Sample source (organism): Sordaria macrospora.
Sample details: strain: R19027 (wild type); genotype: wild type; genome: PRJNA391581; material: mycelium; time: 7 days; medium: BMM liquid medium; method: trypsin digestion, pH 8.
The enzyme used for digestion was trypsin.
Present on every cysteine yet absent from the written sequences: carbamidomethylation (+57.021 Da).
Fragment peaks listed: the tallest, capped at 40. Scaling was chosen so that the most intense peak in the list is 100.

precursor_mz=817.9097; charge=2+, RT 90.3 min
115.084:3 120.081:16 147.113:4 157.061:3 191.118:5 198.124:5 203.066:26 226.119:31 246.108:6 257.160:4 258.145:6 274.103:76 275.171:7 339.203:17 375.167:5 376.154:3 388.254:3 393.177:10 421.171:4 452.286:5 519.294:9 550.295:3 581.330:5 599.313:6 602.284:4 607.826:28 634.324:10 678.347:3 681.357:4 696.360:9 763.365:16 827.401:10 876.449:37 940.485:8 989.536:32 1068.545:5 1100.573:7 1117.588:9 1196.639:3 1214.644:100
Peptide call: SDAFPQILEDMIQK
Est. probability: 0.99
Modified residues: none
Molecular formula: C72H115N17O24S
Theoretical neutral mass: 1633.8022 Da
Precursor error: +1.6 ppm
Matched intensity: 91%
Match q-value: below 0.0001
Species: Sordaria macrospora
Precursor neutral mass: 1633.805 Da
Order not shown by the fragments: S1-D2
Ions assigned:
immonium F	120.081
y1	147.113
internal PQ-CO	198.124
b2	203.066
internal PQ	226.119
a3	246.108
y2-H2O	257.160
y2-NH3	258.145
b3	274.103
y2	275.171
internal PQI	339.203
y3	388.254
a4	393.177
b4	421.171
internal PQIL	452.286
y4	519.294
y9-H2O++	550.295
internal PQILE	581.330
y10-NH3++	599.313
y10++	607.826
y5	634.324
y11++	681.357
internal PQILED	696.360
y6	763.365
y7	876.449
y8	989.536
y9-NH3	1100.573
y9	1117.588
y10-H2O	1196.639
y10	1214.644